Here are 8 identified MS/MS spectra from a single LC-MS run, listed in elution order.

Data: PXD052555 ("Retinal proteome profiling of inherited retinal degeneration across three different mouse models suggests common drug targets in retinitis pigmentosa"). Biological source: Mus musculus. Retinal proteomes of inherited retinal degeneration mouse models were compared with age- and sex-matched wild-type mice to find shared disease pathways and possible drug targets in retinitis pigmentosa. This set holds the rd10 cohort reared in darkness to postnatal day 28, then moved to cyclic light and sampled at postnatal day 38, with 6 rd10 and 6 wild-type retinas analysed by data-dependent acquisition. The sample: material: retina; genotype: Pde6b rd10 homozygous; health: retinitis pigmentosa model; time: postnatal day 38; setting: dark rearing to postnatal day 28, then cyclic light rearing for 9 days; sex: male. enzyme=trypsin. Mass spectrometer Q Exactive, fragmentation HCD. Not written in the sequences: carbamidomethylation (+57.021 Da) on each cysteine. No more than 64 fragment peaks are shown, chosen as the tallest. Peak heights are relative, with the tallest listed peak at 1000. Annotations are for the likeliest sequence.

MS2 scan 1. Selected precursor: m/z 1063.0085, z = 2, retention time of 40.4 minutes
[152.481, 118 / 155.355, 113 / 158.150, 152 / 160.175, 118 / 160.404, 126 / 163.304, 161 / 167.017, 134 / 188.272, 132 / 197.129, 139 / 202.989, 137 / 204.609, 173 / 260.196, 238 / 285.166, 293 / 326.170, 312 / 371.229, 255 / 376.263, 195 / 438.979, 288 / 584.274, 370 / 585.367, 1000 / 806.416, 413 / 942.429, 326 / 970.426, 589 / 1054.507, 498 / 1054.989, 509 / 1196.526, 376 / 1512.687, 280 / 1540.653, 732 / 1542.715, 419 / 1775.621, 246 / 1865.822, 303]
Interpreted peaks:
260.196: y2
585.367: y5
285.166: b3
584.274: b6
970.426: b10
1196.526: b12
1540.653: b16
1865.822: b19
371.229: y3-H2O
942.429: a10
1054.507: prec-NH3^2
197.129: int PV
326.170: int EPV
Top hit: GARPSDSNGQPEGTGEPVELK
Estimated confidence: 90%
Elemental formula: C87H141N27O35
Backbone bonds with an ion: 6 of 20
Protein: Lens fiber major intrinsic protein (Mip, P51180)
Residues the ladder does not order: G1-R3, P4-D6, S7-Q10, P11-E12, G13-E16, P17-E19, L20-K21

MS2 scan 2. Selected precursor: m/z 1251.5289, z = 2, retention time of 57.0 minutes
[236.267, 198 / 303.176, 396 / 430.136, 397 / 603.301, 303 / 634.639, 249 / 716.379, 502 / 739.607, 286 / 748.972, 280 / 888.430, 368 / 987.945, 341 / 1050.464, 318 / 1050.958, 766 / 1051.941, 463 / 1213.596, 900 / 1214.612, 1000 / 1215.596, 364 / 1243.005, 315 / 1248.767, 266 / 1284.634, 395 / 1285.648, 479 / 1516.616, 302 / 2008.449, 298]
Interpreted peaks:
303.176: y2
603.301: y4
716.379: y5
888.430: y7
1213.596: y10
1284.634: y11
1050.464: y19^2
1243.005: prec-NH3^2
430.136: int PCGD
1050.958: y19^2 M+1
1285.648: y11 M+1
Top hit: SEGEPCGDEGAEAPVEGDIHYQR
Estimated confidence: 90%
Elemental formula: C102H152N30O42S
Backbone bonds with an ion: 7 of 22
Protein: Vesicular inhibitory amino acid transporter (Slc32a1, O35633)
Residues the ladder does not order: S1-E4, P5-E12, P14-E16, G17-D18, H20-Y21, Q22-R23

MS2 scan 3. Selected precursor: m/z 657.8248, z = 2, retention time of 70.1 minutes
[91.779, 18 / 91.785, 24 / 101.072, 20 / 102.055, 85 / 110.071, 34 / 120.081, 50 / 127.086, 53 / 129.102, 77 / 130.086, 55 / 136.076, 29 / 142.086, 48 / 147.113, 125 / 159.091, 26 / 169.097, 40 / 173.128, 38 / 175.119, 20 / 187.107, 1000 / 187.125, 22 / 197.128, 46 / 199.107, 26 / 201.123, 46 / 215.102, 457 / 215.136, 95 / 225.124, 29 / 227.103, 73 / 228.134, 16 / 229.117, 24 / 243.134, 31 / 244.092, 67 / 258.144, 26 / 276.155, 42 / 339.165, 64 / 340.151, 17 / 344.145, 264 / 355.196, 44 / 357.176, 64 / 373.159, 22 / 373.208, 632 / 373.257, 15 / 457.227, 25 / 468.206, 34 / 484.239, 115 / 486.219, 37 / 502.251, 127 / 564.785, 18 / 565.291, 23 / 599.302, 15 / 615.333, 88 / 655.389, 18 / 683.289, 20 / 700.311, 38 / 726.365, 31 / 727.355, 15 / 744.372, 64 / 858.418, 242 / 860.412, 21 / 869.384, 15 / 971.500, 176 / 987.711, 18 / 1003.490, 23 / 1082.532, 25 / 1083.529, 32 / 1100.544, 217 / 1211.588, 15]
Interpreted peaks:
147.113: y1
276.155: y2
373.208: y3
502.251: y4
615.333: y5
744.372: y6
858.418: y7
971.500: y8
1100.544: y9
215.102: b2
344.145: b3
457.227: b4
700.311: b6
129.102: y1-H2O
130.086: y1-NH3
258.144: y2-H2O
355.196: y3-H2O
484.239: y4-H2O
726.365: y6-H2O
727.355: y6-NH3
1082.532: y9-H2O
1083.529: y9-NH3
683.289: b6-NH3
187.107: a2
199.107: int EP-CO
201.123: int VE-CO
215.136: int EL-CO
225.124: int EL-H2O
227.103: int EP
228.134: int LN
229.117: int VE
243.134: int EL
244.092: int NE
339.165: int ELN-H2O
357.176: int ELN
486.219: int ELNE
102.055: imm E
Top hit: DVELNELEPEK
Estimated confidence: 99%
Elemental formula: C56H91N13O23
Backbone bonds with an ion: 9 of 10
Protein: Amino acid transporter heavy chain SLC3A2 (Slc3a2, P10852)
Residues the ladder does not order: D1-V2

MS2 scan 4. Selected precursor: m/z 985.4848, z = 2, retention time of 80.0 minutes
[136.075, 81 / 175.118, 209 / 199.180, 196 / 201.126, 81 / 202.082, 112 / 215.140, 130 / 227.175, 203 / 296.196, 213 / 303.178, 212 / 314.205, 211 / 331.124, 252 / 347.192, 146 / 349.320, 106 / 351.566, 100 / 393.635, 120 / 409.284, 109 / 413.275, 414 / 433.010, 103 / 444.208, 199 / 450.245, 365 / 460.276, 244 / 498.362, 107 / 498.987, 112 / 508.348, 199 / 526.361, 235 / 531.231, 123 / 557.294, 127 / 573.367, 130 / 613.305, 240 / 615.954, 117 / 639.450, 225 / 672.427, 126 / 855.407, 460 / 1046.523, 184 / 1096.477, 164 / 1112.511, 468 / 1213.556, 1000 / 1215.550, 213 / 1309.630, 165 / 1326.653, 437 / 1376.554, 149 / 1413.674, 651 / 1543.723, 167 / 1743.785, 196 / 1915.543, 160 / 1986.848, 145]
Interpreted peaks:
175.118: y1
303.178: y2
450.245: y3
613.305: y4
855.407: y6
1112.511: y8
1213.556: y9
1326.653: y10
1413.674: y11
1743.785: y14
227.175: b2
314.205: b3
557.294: b5
1309.630: y10-NH3
296.196: b3-H2O
199.180: a2
202.082: int SN
215.140: int LT
331.124: int SNE
444.208: int LSNE
136.075: imm Y
Top hit: ILSNESLTQENQYFQR
Estimated confidence: 99%
Elemental formula: C85H132N24O30
Backbone bonds with an ion: 11 of 15
Protein: Protein-arginine deiminase type-2 (Padi2, Q08642)
Residues the ladder does not order: N4-E5, Q9-E10, N11-Q12

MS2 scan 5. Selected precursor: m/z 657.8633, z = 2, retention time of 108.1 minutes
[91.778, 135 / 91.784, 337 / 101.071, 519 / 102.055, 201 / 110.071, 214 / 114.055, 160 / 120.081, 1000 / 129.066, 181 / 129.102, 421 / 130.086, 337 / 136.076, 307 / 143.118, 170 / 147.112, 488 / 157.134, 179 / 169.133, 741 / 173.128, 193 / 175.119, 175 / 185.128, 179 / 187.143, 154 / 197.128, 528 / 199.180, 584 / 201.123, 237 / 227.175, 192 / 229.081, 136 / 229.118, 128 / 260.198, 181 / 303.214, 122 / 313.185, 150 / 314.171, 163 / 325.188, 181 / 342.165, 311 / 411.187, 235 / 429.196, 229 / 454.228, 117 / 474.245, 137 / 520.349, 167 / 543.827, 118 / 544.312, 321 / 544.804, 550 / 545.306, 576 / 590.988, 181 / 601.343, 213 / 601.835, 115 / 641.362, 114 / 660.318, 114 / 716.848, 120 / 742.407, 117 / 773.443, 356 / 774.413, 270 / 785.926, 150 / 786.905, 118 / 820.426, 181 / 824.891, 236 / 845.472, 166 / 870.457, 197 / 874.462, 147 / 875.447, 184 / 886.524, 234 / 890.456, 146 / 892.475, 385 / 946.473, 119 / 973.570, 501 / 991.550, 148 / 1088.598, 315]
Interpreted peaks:
147.112: y1
303.214: y2
773.443: y6
886.524: y7
973.570: y8
543.827: y9^2
601.343: y10^2
114.055: b1
229.081: b2
342.165: b3
429.196: b4
129.102: y1-H2O
130.086: y1-NH3
411.187: b4-H2O
314.171: a3
102.055: imm E
Top hit: [+42.0106]-ADLSLDELIRK
Estimated confidence: 90%
Elemental formula: C57H99N15O20
Backbone bonds with an ion: 7 of 10
Protein: Polymerase delta-interacting protein 3 (Poldip3, Q8BG81)
Residues the ladder does not order: D6-I9

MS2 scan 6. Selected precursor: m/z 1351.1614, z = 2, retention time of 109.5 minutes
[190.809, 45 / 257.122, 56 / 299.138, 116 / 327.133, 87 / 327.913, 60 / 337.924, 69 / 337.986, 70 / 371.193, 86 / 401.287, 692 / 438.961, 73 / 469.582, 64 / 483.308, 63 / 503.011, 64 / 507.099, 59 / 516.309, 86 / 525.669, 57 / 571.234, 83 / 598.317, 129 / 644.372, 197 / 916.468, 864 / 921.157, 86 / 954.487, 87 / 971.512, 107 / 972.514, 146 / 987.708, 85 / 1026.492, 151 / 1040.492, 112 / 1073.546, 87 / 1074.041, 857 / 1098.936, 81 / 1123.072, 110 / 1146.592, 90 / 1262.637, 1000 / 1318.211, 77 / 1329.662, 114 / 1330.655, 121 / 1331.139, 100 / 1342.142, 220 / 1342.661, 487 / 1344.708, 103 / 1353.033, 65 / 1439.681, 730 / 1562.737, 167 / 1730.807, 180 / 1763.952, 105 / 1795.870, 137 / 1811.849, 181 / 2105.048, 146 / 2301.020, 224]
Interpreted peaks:
401.287: y3
516.309: y4
644.372: y5
971.512: y8
1262.637: y10
1562.737: y14
916.468: y16^2
1074.041: y19^2
327.133: b2
1026.492: b8
1439.681: b13
1730.807: b15
2301.020: b20
954.487: y8-NH3
299.138: a2
1342.142: prec-H2O^2
571.234: int PTEQD
Top hit: YYLDSLDRIGAGDYQPTEQDILR
Estimated confidence: 90%
Elemental formula: C119H181N31O41
Backbone bonds with an ion: 10 of 22
Protein: Guanine nucleotide-binding protein G(o) subunit alpha (Gnao1, P18872)
Residues the ladder does not order: L3-D4, S5-D7, G10-D13, Y14-Q15, P16-E18, I21-R23

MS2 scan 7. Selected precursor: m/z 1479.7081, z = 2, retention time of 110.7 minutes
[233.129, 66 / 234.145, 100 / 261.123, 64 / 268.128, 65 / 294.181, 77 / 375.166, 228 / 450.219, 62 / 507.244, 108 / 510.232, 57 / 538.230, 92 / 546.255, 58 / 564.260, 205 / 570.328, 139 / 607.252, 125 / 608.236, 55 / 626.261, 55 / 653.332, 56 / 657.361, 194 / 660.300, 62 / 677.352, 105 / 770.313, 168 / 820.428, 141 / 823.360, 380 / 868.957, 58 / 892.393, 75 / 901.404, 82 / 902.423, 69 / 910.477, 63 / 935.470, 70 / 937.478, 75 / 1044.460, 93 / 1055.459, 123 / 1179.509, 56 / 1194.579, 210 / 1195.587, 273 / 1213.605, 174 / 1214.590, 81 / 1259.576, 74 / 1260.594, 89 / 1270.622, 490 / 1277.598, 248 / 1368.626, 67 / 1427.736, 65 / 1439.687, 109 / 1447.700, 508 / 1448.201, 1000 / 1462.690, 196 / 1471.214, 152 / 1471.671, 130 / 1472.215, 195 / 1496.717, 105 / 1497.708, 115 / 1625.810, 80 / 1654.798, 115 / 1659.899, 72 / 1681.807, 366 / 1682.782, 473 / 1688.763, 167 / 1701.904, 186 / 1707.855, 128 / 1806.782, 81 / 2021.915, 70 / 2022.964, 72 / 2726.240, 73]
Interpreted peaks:
234.145: y2
450.219: y4
507.244: y5
564.260: y6
677.352: y7
937.478: y9
1277.598: y13
1462.690: y15
1688.763: y17
902.423: y18^2
1270.622: b10
1496.717: b12
1681.807: b14
2021.915: b18
546.255: y6-H2O
1213.605: y13-CH4SO
1259.576: y13-H2O
1260.594: y13-NH3
1447.700: prec-CH4SO^2
1471.214: prec-NH3^2
1448.201: prec-CH4SO^2 M+1
1497.708: b12 M+1
Top hit: NIFSFYLNRDPEGQPGGELM[+15.9949]LGGTDSK
Estimated confidence: 90%
Elemental formula: C129H196N34O44S
Backbone bonds with an ion: 10 of 26
Residues the ladder does not order: N1-R9, P11-E12, G13-Q14, P15-E18, L19-M20, T24-D25, S26-K27

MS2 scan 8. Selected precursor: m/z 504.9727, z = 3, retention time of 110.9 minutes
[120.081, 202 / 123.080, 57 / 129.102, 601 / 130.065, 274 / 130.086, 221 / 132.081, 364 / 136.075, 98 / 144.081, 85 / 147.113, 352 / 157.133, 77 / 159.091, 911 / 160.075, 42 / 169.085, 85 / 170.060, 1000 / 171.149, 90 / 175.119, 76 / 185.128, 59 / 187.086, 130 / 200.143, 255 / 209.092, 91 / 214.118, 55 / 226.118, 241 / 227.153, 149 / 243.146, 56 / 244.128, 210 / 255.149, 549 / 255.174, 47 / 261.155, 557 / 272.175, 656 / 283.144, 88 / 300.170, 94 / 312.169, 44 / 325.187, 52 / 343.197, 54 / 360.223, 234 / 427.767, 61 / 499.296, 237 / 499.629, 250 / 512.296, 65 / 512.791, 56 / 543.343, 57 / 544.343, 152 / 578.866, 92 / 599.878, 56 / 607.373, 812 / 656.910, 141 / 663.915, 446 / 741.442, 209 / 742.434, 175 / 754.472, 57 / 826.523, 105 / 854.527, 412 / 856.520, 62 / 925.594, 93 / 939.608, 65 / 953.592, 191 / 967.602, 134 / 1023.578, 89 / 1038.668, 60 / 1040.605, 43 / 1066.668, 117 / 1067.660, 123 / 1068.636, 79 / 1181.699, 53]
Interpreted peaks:
147.113: y1
261.155: y2
360.223: y3
544.343: y5
578.866: y10^2
607.373: y11^2
663.915: y12^2
300.170: b2
1040.605: b9
129.102: y1-H2O
130.086: y1-NH3
243.146: y2-H2O
244.128: y2-NH3
343.197: y3-NH3
1023.578: b9-NH3
512.296: b9-NH3^2
272.175: a2
499.296: prec-NH3^3
157.133: int LA-CO
185.128: int LA
214.118: int VN
120.081: imm F
159.091: imm W
499.629: prec-NH3^3 M+1
Top hit: WLGFRVPLAIVNK
Estimated confidence: 99%
Elemental formula: C74H117N19O15
Backbone bonds with an ion: 8 of 12
Protein: Cytoplasmic dynein 1 heavy chain 1 (Dync1h1, Q9JHU4)
Residues the ladder does not order: F4-L8